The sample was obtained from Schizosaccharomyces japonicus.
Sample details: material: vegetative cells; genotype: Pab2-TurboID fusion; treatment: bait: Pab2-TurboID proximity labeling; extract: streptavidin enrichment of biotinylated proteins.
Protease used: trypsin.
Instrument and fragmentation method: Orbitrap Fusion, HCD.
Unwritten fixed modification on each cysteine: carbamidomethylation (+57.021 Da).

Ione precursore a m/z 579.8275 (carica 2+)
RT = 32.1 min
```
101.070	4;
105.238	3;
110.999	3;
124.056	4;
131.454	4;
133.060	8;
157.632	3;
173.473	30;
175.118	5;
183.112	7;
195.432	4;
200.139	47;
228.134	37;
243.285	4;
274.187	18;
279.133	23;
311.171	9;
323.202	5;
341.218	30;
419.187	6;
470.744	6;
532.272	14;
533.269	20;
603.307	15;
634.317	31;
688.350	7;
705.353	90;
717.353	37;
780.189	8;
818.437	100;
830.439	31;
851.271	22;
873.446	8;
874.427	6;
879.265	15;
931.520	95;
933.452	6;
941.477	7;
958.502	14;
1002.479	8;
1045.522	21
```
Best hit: NIIIATGSDVR
Confidence in the match: very high, 99%
Elemental formula: C49H87N15O17
Intensity explained: 58%
From protein: Dihydrolipoyl dehydrogenase (dld1, B6K3U9)
Measured neutral mass: 1157.640 Da
Order taken from the database: N1-I2, G7-D9
Labelled peaks:
```
101.070	4 unknown;
105.238	3 unknown;
110.999	3 unknown;
124.056	4 unknown;
131.454	4 unknown;
133.060	8 unknown;
157.632	3 unknown;
173.473	30 unknown;
175.118	5 y1;
183.112	7 unknown;
195.432	4 unknown;
200.139	47 a2;
228.134	37 b2;
243.285	4 unknown;
274.187	18 y2;
279.133	23 unknown;
311.171	9 unknown;
323.202	5 unknown;
341.218	30 b3;
419.187	6 unknown;
470.744	6 unknown;
532.272	14 unknown;
533.269	20 y5;
603.307	15 unknown;
634.317	31 y6;
688.350	7 unknown;
705.353	90 y7;
717.353	37 unknown;
780.189	8 unknown;
818.437	100 y8;
830.439	31 unknown;
851.271	22 unknown;
873.446	8 unknown;
874.427	6 unknown;
879.265	15 unknown;
931.520	95 y9;
933.452	6 unknown;
941.477	7 unknown;
958.502	14 unknown;
1002.479	8 unknown;
1045.522	21 unknown
```
Likely also present: ISQLNALEDR [z=2] - y3 = 419.187, y4 = 532.272, y5 = 603.307, y6 = 717.353, y7 = 830.439, y9 = 1045.522